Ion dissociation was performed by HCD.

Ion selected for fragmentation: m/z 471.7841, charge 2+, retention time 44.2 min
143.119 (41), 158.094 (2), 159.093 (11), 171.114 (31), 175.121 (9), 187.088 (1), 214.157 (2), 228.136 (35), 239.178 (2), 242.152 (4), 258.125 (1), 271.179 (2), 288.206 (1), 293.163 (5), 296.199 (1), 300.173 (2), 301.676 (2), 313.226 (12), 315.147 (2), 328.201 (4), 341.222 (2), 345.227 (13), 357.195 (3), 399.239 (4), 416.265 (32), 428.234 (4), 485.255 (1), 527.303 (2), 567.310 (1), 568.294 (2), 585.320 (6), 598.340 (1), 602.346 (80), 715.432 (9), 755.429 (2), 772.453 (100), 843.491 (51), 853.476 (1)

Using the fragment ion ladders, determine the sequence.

The precursor's neutral mass is 941.554 Da, given m/z 471.7841 and charge 2+.

For the y series, read from the C-terminus and start from water plus a proton (19.018):
y1 175.121: +156.103 = R
y2 288.206: +113.085 = L/I
y3 345.227: +57.021 = G
y4 416.265: +71.038 = A
y5 602.346: +186.081 = W
y6 715.432: +113.086 = L/I
y7 772.453: +57.021 = G
y8 843.491: +71.038 = A
Subtract the last y ion from the whole peptide (MH+): 99.07 = V

b ladder, read from the N-terminal end, beginning with a proton (1.007):
b2 171.114: +170.107 = a gap that may be A + V, or G + L/I (this step gives no order)
b3 228.136: +57.022 = G
b4 341.222: +113.086 = L/I
b5 527.303: +186.081 = W
b6 598.340: +71.037 = A
Last b ion to whole peptide (MH+, less water): 326.21 = a stretch that the mass alone does not identify

VAGLWAGLR is the matched peptide, and its calculated mass is 941.545 Da. The masses do not tell L from I, so that choice is not read from the ladders.

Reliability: confident, 99%
Matched peaks: {"y1": 175.121, "y2": 288.206, "y3": 345.227, "y4": 416.265, "y5": 602.346, "y5^2": 301.676, "y6": 715.432, "y7": 772.453, "y8": 843.491, "b2": 171.114, "b3": 228.136, "b4": 341.222, "b5": 527.303, "b6": 598.340, "y1-NH3": 158.094, "y2-NH3": 271.179, "y3-NH3": 328.201, "y4-NH3": 399.239, "y5-NH3": 585.320, "y5-NH3^2": 293.163, "y7-NH3": 755.429, "a2": 143.119, "a4": 313.226, "AGL internal": 242.152, "WA internal": 258.125, "LW internal": 300.173, "WAG internal": 315.147, "GLW internal": 357.195, "AGLW internal": 428.234, "W immonium": 159.093}